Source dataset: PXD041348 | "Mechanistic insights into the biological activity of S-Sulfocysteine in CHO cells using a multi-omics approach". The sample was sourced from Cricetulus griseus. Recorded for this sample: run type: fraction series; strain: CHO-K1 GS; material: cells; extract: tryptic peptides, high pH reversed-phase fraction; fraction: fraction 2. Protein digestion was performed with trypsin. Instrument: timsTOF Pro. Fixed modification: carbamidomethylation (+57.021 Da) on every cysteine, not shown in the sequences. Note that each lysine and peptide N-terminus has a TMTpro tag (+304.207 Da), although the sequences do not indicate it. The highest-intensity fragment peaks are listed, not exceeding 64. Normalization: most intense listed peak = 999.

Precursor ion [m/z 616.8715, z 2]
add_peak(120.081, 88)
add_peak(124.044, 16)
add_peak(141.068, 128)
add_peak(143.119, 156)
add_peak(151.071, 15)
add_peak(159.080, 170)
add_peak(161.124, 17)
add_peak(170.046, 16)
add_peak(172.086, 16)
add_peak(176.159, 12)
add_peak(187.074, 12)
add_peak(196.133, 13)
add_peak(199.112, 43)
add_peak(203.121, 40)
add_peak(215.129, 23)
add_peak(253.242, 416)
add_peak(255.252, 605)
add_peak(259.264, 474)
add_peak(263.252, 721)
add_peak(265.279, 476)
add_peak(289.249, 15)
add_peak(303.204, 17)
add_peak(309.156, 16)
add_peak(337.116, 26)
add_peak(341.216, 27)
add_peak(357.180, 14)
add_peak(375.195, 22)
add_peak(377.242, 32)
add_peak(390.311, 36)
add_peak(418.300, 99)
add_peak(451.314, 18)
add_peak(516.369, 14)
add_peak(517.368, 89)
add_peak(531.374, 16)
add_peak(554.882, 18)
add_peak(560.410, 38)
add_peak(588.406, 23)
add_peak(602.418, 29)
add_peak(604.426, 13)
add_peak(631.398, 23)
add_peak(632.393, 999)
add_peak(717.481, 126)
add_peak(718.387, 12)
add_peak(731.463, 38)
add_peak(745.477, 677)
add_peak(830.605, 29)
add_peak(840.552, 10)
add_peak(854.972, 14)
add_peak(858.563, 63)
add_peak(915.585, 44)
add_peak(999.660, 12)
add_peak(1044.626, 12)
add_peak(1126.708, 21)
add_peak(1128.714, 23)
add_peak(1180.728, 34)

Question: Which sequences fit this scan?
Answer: LVDLLGEGL 99%

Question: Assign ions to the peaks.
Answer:
418.300,b1
517.368,b2
632.393,b3
745.477,b4
858.563,b5
915.585,b6
1044.626,b7
357.180,y4-H2O
840.552,b5-H2O
717.481,a4

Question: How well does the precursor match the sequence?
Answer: From the calculated m/z, 616.8747, an error of -5.2 ppm follows.

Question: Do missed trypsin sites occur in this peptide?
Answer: Zero.

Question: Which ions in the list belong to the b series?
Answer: b1, b2, b3, b4, b5, b6 and b7.

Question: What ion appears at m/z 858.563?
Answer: m/z: 858.563 | Ion: b5 | Description: the first 5 residues (LVDLL), charge 1+